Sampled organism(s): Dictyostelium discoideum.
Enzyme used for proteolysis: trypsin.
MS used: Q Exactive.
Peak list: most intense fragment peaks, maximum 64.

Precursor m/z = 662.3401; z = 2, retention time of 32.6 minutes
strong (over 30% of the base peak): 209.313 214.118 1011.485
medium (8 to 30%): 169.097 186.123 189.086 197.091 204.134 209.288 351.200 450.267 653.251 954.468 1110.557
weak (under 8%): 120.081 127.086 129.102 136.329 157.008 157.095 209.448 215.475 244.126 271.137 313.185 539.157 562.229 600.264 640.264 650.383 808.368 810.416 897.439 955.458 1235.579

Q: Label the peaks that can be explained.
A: 204.134 (y2 +GK), 351.200 (y3 +F), 450.267 (y4 +V), 650.383 (y6 +TV), 810.416 (y7 +C(+57.02)), 897.439 (y8 +S), 954.468 (y9 +G), 1011.485 (y10 +G), 1110.557 (y11 +V), 214.118 (b2 +VN), 313.185 (b3 +V), 129.102 (y1-H2O), 197.091 (b2-NH3), 955.458 (b10-H2O), 186.123 (a2), 157.095 (VG internal), 271.137 (NVG internal), 120.081 (immonium F)

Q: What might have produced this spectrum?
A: VNVGGSC(+57.02)TVVFGK
Assignment confidence: very strong, 99%

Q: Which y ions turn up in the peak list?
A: y2, y3, y4, y6, y7, y8, y9, y10 and y11.

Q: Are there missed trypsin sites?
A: Zero missed sites.

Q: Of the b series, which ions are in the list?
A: b2 and b3.

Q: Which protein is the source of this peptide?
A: Uncharacterized protein (DDB_G0285923, Q54MI4), residues 184 to 196.